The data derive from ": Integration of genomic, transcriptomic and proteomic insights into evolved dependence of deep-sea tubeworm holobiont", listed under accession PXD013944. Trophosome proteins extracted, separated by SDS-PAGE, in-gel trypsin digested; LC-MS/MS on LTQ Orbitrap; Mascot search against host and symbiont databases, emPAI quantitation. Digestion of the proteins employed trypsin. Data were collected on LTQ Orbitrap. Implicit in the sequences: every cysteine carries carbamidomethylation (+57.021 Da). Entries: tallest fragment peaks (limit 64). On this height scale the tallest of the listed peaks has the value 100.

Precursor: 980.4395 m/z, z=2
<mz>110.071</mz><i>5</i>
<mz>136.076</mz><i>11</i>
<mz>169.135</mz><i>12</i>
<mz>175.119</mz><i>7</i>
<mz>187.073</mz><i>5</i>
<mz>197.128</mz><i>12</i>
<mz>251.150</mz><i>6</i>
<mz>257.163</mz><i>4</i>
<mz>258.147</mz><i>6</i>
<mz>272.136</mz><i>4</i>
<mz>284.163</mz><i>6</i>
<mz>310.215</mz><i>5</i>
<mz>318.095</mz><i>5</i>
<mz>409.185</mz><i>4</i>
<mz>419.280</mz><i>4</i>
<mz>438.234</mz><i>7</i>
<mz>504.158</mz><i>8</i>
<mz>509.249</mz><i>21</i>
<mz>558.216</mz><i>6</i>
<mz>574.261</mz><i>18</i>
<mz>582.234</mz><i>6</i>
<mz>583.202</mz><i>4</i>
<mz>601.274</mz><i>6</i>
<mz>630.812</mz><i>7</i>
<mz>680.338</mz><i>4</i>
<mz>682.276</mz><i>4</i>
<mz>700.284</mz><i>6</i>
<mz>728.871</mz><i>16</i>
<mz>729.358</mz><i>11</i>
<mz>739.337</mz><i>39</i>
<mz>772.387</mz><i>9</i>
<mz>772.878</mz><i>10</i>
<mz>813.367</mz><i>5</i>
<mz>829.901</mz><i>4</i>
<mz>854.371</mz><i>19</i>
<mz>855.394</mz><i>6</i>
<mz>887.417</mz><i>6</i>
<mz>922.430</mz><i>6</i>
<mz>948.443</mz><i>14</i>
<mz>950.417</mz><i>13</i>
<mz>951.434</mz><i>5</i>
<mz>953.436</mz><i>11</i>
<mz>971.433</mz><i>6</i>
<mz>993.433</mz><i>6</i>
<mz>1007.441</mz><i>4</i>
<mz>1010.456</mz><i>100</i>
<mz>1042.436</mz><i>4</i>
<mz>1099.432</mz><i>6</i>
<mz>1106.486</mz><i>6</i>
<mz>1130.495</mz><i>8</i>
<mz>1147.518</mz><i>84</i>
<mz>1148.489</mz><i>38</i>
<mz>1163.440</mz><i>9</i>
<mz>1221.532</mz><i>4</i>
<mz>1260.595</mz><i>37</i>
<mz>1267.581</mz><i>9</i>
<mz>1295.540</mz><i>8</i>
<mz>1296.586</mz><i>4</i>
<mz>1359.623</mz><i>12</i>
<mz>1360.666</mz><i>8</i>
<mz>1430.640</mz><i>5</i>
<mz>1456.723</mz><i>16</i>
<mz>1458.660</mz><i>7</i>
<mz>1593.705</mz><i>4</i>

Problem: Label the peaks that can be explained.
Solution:
ion	m/z
imm. H	110.071
imm. Y	136.076
internal-PV-CO	169.135
y1	175.119
b2	187.073
internal-PV	197.128
internal-LH	251.150
y2-NH3	272.136
internal-SPV	284.163
internal-PVL	310.215
internal-DDS	318.095
internal-HGVD	409.185
b5	504.158
y4	509.249
y10++	574.261
b6-H2O	583.202
y11++	630.812
y12++	680.338
b7-H2O	682.276
b7	700.284
y13++	728.871
y6	739.337
y14++	772.387
b8	813.367
y15++	829.901
y7	854.371
y16++	887.417
a9	922.430
b9	950.417
y8	953.436
precursor-H2O++	971.433
y9-NH3	993.433
b10	1007.441
y9	1010.456
y10-NH3	1130.495
y10	1147.518
b12	1221.532
y11	1260.595
y13	1456.723

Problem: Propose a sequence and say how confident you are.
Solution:
* GEDDSPVLHGVDTEGYNR 99%

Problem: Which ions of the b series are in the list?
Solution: b2, b5, b7, b8, b9, b10 and b12.

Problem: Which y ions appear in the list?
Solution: y1, y4, y6, y7, y8, y9, y10, y11, y12, y13, y14, y15 and y16.